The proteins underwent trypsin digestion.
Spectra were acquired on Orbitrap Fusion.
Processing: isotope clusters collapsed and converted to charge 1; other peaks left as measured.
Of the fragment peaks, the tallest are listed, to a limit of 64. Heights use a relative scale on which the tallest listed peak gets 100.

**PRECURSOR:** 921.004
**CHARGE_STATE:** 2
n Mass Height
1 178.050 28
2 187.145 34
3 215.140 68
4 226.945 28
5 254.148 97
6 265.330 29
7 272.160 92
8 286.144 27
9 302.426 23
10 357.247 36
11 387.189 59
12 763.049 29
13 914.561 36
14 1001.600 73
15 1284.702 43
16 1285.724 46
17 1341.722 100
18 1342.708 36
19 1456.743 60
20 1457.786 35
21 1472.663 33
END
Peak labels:
914.56,y8
1001.60,y9
1284.70,y12
1341.72,y13
1456.74,y14
215.14,b2
272.16,b3
254.15,b3-18
187.15,a2
Peptide call: ITGLDGPGESSELALLLR
Conf.: 90%
Calculated mass: 1839.9942 Da | Explained intensity: 60% | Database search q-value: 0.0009 | Neutral mass: 1839.993 Da | Stretches of unproven order: I1-T2, P7-E9, S11-R18